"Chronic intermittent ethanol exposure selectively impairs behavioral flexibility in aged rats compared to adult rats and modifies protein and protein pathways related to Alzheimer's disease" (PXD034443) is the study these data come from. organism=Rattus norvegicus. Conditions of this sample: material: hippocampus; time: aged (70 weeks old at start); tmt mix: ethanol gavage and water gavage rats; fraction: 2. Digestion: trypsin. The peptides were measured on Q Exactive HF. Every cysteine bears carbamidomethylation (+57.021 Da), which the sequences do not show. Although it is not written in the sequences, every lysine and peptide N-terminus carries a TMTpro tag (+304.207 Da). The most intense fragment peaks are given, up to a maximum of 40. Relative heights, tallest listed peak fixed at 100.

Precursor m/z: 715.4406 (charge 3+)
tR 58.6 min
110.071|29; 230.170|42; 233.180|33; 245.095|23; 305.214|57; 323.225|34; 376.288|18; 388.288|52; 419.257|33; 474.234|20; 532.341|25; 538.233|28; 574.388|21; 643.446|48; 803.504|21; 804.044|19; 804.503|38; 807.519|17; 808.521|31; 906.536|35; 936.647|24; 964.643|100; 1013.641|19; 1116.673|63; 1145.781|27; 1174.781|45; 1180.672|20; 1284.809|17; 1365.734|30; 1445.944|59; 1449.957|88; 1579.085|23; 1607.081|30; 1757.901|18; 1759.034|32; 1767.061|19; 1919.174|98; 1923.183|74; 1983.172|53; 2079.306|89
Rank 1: NLKPIKPM(+15.99)QF
ID confidence: 95%
PTMs: oxidation on M8; Formula: C81[13C]21H169N17[15N]6O23S; Theoretical neutral mass: 2143.3009 Da; Precursor error: -0.4 ppm; Explained intensity: 37%; Bond coverage: 5 of 9; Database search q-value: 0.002; Source protein: Phosphoglycerate mutase 1 (Pgam1, P25113); Position in protein: 223-232; Observed mass: 2143.300 Da; Cleavage: one end was not made by the enzyme
What each peak is: whole tag = 305.214; b1+ = 419.257; y4-CH4SO+ = 474.234; b2+ = 532.341; y4+ = 538.233; int(LKP) = 643.446; b6++ = 804.044; y5-CH4SO+ = 906.536; a3+ = 936.647; b3+ = 964.643; y7-CH4SO+ = 1116.673; b5+ = 1174.781; y7+ = 1180.672; a6+ = 1579.085; b6+ = 1607.081